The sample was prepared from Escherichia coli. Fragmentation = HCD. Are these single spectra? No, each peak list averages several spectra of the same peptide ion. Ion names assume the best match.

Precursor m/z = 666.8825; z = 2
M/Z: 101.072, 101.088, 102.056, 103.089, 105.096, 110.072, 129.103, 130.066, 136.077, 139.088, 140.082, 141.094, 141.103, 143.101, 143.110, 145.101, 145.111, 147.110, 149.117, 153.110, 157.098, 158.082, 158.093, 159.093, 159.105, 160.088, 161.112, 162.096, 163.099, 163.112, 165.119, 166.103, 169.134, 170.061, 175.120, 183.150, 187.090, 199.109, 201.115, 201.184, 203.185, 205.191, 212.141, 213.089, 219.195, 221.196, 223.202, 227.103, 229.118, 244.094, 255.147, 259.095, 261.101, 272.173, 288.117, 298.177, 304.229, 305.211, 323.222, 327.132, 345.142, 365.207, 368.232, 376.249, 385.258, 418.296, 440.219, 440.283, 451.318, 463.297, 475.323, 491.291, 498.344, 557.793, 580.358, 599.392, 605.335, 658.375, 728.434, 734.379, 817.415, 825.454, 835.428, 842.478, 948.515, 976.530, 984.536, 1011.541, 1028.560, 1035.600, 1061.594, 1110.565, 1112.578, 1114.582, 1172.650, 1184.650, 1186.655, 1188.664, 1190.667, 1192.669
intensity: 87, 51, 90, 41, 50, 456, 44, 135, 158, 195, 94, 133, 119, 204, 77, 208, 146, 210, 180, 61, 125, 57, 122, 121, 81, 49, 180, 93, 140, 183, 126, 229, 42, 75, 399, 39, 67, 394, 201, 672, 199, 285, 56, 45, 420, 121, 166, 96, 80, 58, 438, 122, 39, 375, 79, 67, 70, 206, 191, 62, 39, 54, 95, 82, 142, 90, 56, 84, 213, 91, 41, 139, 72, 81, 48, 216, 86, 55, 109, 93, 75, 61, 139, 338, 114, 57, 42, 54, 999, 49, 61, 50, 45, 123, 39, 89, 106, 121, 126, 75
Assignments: 102.06 -> E immonium, 158.09 -> y1-NH3, 159.09 -> W immonium, 175.12 -> y1, 255.15 -> y2-NH3, 272.17 -> y2, 305.21 -> tag ion, 327.13 -> int(NET-H2O), 345.14 -> int(NET), 368.23 -> y3-NH3, 385.26 -> y3, 463.30 -> a1, 491.29 -> b1, 498.34 -> y4, 599.39 -> y5, 605.34 -> b2, 658.38 -> precursor-NH3++, 728.43 -> y6, 734.38 -> b3, 817.42 -> b4-H2O, 825.45 -> y7-NH3, 835.43 -> b4, 842.48 -> y7, 948.52 -> b5, 1061.59 -> b6
First choice: (+304.21)-WNETILPR
Certainty: high, 99%
Modified residues: an iTRAQ 8-plex tag on the N-terminus; Chemical formula: C54[13C]7H97N16[15N]O16; Theoretical neutral mass: 1331.7504 Da; Explained intensity: 27%; Cleavages seen: 7 of 7; Order not fixed by the main ion series: none